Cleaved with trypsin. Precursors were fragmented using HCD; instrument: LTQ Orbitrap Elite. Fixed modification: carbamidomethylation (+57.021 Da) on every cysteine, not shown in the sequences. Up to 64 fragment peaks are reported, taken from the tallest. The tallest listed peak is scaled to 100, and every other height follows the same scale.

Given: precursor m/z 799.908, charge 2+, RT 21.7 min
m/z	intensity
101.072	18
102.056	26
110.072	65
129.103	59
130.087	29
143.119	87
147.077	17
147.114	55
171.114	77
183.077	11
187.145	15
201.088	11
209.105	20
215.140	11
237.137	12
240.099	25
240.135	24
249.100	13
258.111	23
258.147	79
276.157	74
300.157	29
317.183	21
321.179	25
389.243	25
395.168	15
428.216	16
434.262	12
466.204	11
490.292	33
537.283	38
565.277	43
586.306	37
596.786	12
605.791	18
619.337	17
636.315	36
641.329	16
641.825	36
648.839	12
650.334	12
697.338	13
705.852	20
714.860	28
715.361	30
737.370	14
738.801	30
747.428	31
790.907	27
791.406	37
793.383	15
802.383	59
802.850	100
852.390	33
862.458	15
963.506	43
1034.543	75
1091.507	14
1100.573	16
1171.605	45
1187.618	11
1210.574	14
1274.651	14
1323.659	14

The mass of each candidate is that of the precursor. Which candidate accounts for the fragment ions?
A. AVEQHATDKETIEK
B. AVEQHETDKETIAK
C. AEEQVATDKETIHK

A, which is AVEQHATDKETIEK. Totals of matched b and y ions: 23 for A, 10 for B and 2 for C.

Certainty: almost certain
Marked peaks: 143.119 -> a2 | 258.147 -> y2-H2O | 171.114 -> b2 | 1034.543 -> y9 | 276.157 -> y2 | 110.072 -> immonium H | 129.103 -> y1-H2O | 147.114 -> y1 | 1171.605 -> y10 | 565.277 -> b5 | 963.506 -> y8 | 537.283 -> a5 | 791.406 -> precursor-H2O(2+)+i | 586.306 -> y10(2+) | 641.825 -> y11-NH3(2+) | 636.315 -> b6 | 490.292 -> y4 | 852.390 -> b8 | 747.428 -> y6 | 715.361 -> y12(2+)+i | 300.157 -> b3 | 130.087 -> y1-NH3 | 714.860 -> y12(2+) | 790.907 -> precursor-H2O(2+) | 102.056 -> immonium E | 389.243 -> y3 | 240.099 -> int EQ-H2O | 258.111 -> int EQ | 209.105 -> int HA | 705.852 -> y12-H2O(2+) | 101.072 -> immonium Q | 605.791 -> b11(2+) | 619.337 -> y5 | 641.329 -> y11-H2O(2+) | 428.216 -> b4 | 395.168 -> int EQH | 862.458 -> y7 | 187.145 -> int TI-CO | 1323.659 -> b12 | 1210.574 -> b11 | 737.370 -> b7 | 596.786 -> b11-H2O(2+) | 650.334 -> y11(2+) | 215.140 -> int TI | 466.204 -> int EQHA